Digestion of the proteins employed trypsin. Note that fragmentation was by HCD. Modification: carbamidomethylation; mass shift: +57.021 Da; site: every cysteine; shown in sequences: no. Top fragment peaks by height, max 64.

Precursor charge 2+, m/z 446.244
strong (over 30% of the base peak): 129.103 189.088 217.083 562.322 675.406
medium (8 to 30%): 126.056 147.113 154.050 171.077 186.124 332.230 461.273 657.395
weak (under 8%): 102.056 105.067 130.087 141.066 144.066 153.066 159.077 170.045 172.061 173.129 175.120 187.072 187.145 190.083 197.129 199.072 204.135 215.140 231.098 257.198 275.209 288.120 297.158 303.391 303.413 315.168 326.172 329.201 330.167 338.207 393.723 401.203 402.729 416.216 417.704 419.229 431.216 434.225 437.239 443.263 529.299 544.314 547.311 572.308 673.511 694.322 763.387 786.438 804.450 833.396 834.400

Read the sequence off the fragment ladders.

Charge 2+ and m/z 446.244 put the neutral mass of the precursor at 890.473 Da.

From the C-terminus, the y series, with water plus one proton (19.018) as its origin:
y1 147.113: +128.095 = K
y2 275.209: +128.096 = K
y3 332.230: +57.021 = G
y4 461.273: +129.043 = E
y5 562.322: +101.049 = T
y6 675.406: +113.084 = L/I
y7 804.450: +129.044 = E
From the final y ion to the full peptide (MH+): 87.03 = S

The b ladder begins at 1.007 (a proton) and is read from the N-terminus:
b2 217.083: +216.076 = tentatively D + T, or E + S, order unknown
b3 330.167: +113.084 = L/I
b4 431.216: +101.049 = T

Assigned peptide SELTEGKK, theoretical mass 890.471 Da. Note that the steps do not separate L from I.

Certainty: confident
Fragment annotation: y1 147.113; y2 275.209; y3 332.230; y4 461.273; y5 562.322; y6 675.406; y6++ 338.207; y7 804.450; y7++ 402.729; b2 217.083; b3 330.167; b4 431.216; y1-H2O 129.103; y1-NH3 130.087; y2-H2O 257.198; y4-H2O 443.263; y5-H2O 544.314; y6-H2O 657.395; y6-H2O++ 329.201; y7-H2O 786.438; y7-H2O++ 393.723; b2-H2O 199.072; a2 189.088; parent-H2O++ 437.239; int EG-CO 159.077; int GK 186.124; int EG 187.072; int LT-CO 187.145; int LT-H2O 197.129; int LT 215.140; int TE 231.098; int TEG 288.120; int EGK-H2O 297.158; int EGK 315.168; int LTEG 401.203; int TEGK 416.216; imm E 102.056